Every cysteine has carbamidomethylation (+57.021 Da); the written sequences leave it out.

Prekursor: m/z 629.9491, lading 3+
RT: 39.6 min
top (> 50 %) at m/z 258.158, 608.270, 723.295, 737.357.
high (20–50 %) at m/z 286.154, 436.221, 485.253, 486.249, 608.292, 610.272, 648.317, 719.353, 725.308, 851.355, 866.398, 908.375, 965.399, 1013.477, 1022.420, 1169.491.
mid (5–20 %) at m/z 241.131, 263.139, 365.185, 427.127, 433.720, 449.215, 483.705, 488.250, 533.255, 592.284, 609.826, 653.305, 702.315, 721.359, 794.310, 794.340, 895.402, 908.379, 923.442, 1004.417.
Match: AQWVYAFGGGGADGDASMK (0.99)
PTMs: none; Calculated mass: 1886.8257 Da; Share of listed intensity explained: 60%; Bond coverage: 12 of 18; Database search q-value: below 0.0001; Protein: Pyruvate, phosphate dikinase (CCNA_01538, A0A0H3C7L8); Order taken from the database: A1-V4, G14-D15, S17-K19
Fragment matches: 258.158 = WV-CO internal | 263.139 = VY internal | 286.154 = WV internal | 365.185 = y3 | 436.221 = y4 | 485.253 = b4 | 608.270 = y6 | 648.317 = b5 | 702.315 = b6-NH3 | 719.353 = b6 | 723.295 = y7 | 794.340 = y8 | 851.355 = y9 | 908.379 = y10 | 923.442 = b8 | 965.399 = y11 | 1004.417 = y12-H2O | 1022.420 = y12 | 1169.491 = y13

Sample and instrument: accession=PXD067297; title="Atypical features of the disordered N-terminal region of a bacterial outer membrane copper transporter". Source organism: Caulobacter vibrioides NA1000. Sample details: strain: NA1000; medium: PYE. Digestion was done with trypsin. Instrument: timsTOF Pro.